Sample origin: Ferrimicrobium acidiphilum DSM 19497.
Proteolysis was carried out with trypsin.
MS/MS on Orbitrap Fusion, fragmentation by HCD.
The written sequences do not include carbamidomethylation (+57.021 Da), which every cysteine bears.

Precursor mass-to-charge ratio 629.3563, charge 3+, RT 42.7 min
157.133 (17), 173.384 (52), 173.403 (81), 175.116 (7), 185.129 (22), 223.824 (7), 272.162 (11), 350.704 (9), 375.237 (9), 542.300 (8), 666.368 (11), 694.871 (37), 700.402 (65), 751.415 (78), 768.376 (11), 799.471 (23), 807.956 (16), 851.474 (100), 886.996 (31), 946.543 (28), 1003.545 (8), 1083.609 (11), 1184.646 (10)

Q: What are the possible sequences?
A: LASILGFTHFVPIDSLR
ID confidence: firm, 99%

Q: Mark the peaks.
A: y1+ = 175.116, y3+ = 375.237, y6+ = 700.402, y6++ = 350.704, y7+ = 799.471, y8+ = 946.543, y9+ = 1083.609, y9++ = 542.300, y10+ = 1184.646, y11++ = 666.368, y12++ = 694.871, y13++ = 751.415, y14++ = 807.956, y15++ = 851.474, y16++ = 886.996, b2+ = 185.129, b3+ = 272.162, a2+ = 157.133

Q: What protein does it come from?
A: Sulfate/thiosulfate import ATP-binding protein CysA (cysA2, A0A0D8FQU2), residues 227 to 243.